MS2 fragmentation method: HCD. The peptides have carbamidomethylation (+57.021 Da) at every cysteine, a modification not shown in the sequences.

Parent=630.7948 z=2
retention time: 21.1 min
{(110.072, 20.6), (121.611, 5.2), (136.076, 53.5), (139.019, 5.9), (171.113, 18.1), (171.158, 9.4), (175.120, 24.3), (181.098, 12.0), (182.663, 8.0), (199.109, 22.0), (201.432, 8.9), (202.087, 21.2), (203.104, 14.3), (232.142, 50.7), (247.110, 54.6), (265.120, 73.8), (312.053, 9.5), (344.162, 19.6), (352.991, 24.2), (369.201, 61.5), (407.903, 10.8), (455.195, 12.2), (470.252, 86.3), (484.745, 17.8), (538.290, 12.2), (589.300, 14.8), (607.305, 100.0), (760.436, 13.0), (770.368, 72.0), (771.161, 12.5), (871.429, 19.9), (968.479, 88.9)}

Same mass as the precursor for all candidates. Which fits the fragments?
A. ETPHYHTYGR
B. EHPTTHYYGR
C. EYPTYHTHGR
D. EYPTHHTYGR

Choice C (EYPTYHTHGR).

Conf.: 99%
Fragment assignments:
- y1, 175.120
- y2, 232.142
- y3, 369.201
- y4, 470.252
- y5, 607.305
- y6, 770.368
- y7, 871.429
- y8, 968.479
- y8^2, 484.745
- y5-H2O, 589.300
- a2, 265.120
- PT-CO internal, 171.113
- PT-H2O internal, 181.098
- PT internal, 199.109
- immonium H, 110.072
- immonium Y, 136.076